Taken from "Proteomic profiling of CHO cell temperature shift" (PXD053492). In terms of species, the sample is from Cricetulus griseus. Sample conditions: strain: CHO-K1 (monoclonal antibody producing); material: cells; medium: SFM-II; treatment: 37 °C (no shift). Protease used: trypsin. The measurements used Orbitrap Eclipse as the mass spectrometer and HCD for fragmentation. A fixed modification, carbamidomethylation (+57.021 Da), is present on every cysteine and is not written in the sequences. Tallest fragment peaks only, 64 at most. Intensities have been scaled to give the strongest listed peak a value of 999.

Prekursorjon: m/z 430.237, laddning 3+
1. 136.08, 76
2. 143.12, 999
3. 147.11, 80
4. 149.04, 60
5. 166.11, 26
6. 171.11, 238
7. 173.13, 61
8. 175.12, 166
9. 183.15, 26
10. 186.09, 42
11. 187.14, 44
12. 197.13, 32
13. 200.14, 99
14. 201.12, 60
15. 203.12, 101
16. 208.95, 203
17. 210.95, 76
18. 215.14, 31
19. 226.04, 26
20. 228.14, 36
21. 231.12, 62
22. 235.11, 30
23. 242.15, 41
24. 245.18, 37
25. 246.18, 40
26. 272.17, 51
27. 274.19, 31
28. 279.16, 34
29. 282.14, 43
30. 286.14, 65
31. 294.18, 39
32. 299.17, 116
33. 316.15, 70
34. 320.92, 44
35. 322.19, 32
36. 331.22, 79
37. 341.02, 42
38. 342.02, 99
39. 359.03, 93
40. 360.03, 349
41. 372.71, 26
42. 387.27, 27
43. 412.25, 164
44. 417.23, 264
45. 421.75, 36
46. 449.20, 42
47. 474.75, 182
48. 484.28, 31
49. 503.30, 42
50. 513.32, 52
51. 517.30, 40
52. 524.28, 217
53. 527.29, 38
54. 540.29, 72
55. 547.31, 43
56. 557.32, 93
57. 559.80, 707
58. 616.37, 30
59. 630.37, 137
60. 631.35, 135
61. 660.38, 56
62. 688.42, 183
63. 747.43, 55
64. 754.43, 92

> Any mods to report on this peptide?
No, nothing to report.

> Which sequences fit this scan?
* GIAVDYLPERR | 99%

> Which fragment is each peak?
- imm. Y, 136.08
- a2, 143.12
- y2++, 166.11
- b2, 171.11
- y1, 175.12
- b3, 242.15
- y4++, 279.16
- y2, 331.22
- y6++, 417.23
- y7++, 474.75
- y8++, 524.28
- y4-NH3, 540.29
- y4, 557.32
- y9++, 559.80

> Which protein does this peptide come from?
Prolyl 4-hydroxylase subunit alpha-1 (P4ha1, A0A8C2QE13), residues 277 to 287; it is shared, with other genes numbering 1.